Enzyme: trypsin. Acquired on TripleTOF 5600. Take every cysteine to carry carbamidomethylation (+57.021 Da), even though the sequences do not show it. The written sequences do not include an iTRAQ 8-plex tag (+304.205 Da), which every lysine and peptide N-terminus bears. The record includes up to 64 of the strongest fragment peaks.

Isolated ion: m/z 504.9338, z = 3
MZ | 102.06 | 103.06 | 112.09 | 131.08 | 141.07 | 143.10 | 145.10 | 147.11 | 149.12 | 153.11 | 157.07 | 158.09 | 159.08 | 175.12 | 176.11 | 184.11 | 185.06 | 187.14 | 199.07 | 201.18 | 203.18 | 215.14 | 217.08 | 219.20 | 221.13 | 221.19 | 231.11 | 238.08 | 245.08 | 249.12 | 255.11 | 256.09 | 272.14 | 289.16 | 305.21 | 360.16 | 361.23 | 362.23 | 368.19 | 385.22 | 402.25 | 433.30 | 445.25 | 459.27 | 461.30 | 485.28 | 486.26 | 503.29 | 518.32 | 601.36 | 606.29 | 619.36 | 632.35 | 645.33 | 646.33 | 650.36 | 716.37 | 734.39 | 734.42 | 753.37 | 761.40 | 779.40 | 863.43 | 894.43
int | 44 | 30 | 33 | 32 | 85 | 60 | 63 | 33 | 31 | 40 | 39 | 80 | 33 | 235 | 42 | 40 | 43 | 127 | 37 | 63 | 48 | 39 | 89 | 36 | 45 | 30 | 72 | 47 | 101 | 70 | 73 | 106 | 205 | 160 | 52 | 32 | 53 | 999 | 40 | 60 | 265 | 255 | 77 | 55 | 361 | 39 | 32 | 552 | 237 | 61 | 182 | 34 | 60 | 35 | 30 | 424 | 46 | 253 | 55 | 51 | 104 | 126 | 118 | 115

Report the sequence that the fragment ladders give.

Neutral mass 1511.780 Da (precursor m/z 504.9338, 3+).

y series read C-terminus first; origin at water plus a proton (19.018):
y1 175.12: +156.10 = R
y2 289.16: +114.04 = N
y3 402.25: +113.09 = L/I
y4 503.29: +101.04 = T
y5 650.36: +147.07 = F
y6 779.40: +129.04 = E
y7 894.43: +115.03 = D
Taking the last y ion from MH+ leaves 618.36 = possibly Q + W, after taking off the terminal +304.21

b series, N-terminal residue first, counted from a proton (1.007):
b1 362.23: +361.22 = G with the terminal +304.21
b2 461.30: +99.07 = V
b3 518.32: +57.02 = G
b4 619.36: +101.04 = T
b5 734.39: +115.03 = D
b6 863.43: +129.04 = E

The matched peptide reads GVGTDEFTLNR and has a calculated mass of 1511.789 Da. The masses do not tell L from I, so that choice is not read from the ladders.

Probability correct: 99%
Annotation:
ion	m/z
y1	175.12
y2	289.16
y3	402.25
y4	503.29
y5	650.36
y6	779.40
y7	894.43
b1	362.23
b2	461.30
b3	518.32
b4	619.36
b5	734.39
b6	863.43
y1-NH3	158.09
y2-NH3	272.14
y3-NH3	385.22
y4-H2O	485.28
y4-NH3	486.26
y5-H2O	632.35
y6-H2O	761.40
b4-H2O	601.36
b5-H2O	716.37
a2	433.30
internal GT-CO	131.08
internal GT-H2O	141.07
internal GT	159.08
internal TL-CO	187.14
internal TD-H2O	199.07
internal TL	215.14
internal TD	217.08
internal FT-CO	221.13
internal FT-H2O	231.11
internal DE	245.08
internal FT	249.12
immonium E	102.06
immonium R-NH3	112.09
intact tag	305.21